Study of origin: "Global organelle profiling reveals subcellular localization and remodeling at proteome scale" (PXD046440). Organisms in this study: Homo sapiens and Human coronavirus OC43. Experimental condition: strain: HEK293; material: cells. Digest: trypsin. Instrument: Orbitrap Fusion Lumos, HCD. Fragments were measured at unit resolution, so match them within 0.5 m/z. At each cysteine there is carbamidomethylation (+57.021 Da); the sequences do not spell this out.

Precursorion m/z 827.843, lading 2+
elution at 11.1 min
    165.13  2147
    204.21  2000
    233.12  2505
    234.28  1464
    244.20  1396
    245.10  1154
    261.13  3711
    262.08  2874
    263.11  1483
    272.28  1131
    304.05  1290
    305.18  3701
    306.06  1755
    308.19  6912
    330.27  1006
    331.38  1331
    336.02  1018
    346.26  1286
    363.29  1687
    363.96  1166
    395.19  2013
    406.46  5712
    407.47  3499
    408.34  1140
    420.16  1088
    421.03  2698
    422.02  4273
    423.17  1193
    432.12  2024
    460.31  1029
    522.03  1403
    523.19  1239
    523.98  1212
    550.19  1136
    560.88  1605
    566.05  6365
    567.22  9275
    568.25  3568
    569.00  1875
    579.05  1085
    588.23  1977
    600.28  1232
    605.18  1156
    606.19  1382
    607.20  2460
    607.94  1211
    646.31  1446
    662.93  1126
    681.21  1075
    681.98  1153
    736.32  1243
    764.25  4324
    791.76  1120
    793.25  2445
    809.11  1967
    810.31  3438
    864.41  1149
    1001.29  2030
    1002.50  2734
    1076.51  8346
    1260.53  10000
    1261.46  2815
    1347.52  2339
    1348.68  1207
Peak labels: [(605.18, "y6"), (793.25, "y8"), (864.41, "y9"), (1076.51, "y11"), (1260.53, "y13"), (1347.52, "y14"), (308.19, "b2"), (395.19, "b3"), (579.05, "b5"), (588.23, "y6-NH3"), (1261.46, "y13 13C"), (1348.68, "y14 13C")]
First choice: M(ox)CSPSPDATSGTGSQR (confidence 0.90)
Elemental formula: C62H103N21O28S2; Calculated monoisotopic mass: 1653.6723 Da; Protein match: Centrosomal protein of 78 kDa (CEP78, Q5JTW2); Taxon: Homo sapiens; Observed mass: 1653.671 Da